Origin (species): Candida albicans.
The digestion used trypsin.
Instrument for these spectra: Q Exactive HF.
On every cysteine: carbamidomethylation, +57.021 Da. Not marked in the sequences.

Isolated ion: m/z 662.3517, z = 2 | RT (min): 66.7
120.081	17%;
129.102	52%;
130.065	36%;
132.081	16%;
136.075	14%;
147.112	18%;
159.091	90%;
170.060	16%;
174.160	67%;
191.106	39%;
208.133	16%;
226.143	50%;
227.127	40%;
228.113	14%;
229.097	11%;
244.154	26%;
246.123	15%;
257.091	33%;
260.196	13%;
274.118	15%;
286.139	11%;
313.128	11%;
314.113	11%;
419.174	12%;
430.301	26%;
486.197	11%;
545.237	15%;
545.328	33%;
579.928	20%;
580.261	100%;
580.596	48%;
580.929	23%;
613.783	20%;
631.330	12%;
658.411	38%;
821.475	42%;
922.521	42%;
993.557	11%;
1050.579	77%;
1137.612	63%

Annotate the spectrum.
* 147.11 = y1 +K
* 260.20 = y2 +L
* 430.30 = y4 +GL
* 545.33 = y5 +D
* 658.41 = y6 +I
* 821.48 = y7 +Y
* 922.52 = y8 +T
* 993.56 = y9 +A
* 1050.58 = y10 +G
* 1137.61 = y11 +S
* 274.12 = b2 +WS
* 129.10 = y1-H2O
* 313.13 = b3-H2O
* 246.12 = a2
* 286.14 = int IDG
* 136.08 = immonium Y
* 159.09 = immonium W

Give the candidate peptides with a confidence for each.
WSGATYIDGLLK
Posterior probability: 99%

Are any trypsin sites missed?
No site was missed.